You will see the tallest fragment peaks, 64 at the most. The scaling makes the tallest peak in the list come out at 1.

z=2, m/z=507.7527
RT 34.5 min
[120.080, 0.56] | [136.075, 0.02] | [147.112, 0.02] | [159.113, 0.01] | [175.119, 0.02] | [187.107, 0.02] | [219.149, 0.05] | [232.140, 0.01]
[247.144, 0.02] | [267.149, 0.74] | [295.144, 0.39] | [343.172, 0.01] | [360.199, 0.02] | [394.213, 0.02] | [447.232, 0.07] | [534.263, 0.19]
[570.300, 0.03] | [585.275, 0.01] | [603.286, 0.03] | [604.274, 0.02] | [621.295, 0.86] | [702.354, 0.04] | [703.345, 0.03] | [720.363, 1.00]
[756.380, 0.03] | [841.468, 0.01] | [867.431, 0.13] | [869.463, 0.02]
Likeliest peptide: FFVSSSQGR
Certainty: very high
Alternatives: none
Modifications: none
Intensity explained: 96%
Bond coverage: 8 of 8
Protein: Basigin (BSG, P35613)
Residues: 274-282
Observed mass: 1013.491 Da
Residues whose order the peaks leave open: none
Peaks accounted for:
- y7, 720.363
- y6, 621.295
- a2, 267.149
- Imm-F, 120.080
- b2, 295.144
- y5, 534.263
- y8, 867.431
- y4, 447.232
- int FV-CO, 219.149
- y7-H2O, 702.354
- y6-H2O, 603.286
- int VS, 187.107
- y6-NH3, 604.274
- b3, 394.213
- y1, 175.119
- y3, 360.199
- int FV, 247.144
- y2, 232.140
- int VS-CO, 159.113
- y3-NH3, 343.172

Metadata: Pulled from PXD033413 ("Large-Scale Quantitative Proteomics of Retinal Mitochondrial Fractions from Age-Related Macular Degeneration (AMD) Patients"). The origin of the sample is Homo sapiens. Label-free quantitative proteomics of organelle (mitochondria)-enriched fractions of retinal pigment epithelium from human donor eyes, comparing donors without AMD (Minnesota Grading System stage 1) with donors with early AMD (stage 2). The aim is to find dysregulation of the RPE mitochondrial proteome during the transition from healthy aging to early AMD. enzyme=trypsin. The measurements were made on Orbitrap Fusion Lumos.